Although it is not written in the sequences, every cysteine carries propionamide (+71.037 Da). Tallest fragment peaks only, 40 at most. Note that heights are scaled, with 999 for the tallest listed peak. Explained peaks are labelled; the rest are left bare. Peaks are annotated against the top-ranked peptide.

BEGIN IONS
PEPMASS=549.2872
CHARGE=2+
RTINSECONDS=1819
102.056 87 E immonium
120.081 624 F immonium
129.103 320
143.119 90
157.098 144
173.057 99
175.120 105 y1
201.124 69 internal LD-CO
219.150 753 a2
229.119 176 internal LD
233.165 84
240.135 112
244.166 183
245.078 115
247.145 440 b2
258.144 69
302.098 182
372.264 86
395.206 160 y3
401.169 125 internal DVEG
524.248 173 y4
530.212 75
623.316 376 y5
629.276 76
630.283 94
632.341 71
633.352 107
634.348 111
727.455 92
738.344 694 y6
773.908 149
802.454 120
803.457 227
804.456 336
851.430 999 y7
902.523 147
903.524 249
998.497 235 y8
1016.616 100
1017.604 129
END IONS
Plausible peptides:
1. VFLDVEGYR (firm)
Explained intensity: 58%
Backbone bonds with an ion: 7 of 8
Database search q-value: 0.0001
Precursor neutral mass: 1096.560 Da
Residues whose order the peaks leave open: G7-Y8

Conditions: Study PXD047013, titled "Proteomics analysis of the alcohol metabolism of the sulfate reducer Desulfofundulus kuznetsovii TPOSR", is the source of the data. Source species: Desulfofundulus sp. TPOSR. Recorded for this sample: strain: TPOSR (DSM 110707); genome: GCF_011393055.1; material: cells; treatment: lactate (20 mM) as electron donor; time: mid-exponential phase. Proteins were proteolysed with trypsin. For these measurements the instrument was Orbitrap Exploris 480 and fragmentation was done by HCD.